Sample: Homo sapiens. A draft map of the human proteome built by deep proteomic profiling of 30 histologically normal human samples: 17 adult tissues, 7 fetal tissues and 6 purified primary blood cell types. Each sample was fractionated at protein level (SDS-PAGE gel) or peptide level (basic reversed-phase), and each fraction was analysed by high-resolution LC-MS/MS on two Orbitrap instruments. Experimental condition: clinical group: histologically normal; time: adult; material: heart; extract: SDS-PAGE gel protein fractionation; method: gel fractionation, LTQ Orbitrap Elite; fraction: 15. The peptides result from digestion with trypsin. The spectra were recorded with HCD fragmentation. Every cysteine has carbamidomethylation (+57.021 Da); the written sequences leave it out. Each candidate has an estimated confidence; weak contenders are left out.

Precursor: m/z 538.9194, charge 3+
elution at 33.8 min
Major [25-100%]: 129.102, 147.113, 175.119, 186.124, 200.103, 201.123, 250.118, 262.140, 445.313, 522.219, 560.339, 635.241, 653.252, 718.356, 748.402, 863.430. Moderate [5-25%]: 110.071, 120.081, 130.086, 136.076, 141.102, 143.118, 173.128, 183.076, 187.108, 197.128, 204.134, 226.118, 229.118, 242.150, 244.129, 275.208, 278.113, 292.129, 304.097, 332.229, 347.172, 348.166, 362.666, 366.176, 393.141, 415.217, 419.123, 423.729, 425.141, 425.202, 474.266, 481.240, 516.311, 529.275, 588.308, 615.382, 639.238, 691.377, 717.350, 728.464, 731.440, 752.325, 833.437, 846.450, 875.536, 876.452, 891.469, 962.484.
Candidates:
1. EVHGN[+0.9840]DVDGMDLGKK - very strong, 99%
Mods: deamidation on N5; Chemical formula: C66H107N19O26S; Calculated mass: 1613.7355 Da; Share of listed intensity explained: 44%; Backbone bonds with an ion: 11 of 14; Protein match: Myozenin-2 (MYOZ2, Q9NPC6); Location: 21-35; Organism: Homo sapiens; Precursor neutral mass: 1613.736 Da; Residues whose order the peaks leave open: E1-V2, G4-D6
Ions assigned: y1-18 129.102 | y1 147.113 | b6 653.252 | a2 201.123 | y5 560.339 | b6-18 635.241 | y7 748.402 | y4 445.313 | y8 863.430 | internal HGN[+0.9840]D 425.141 | y1-17 130.086 | y3 332.229 | Imm-H 110.071 | b3-18 348.166 | b3 366.176 | b2 229.118 | b7 752.325 | y2 275.208 | internal DGM 304.097 | internal DGMD 419.123 | y6 691.377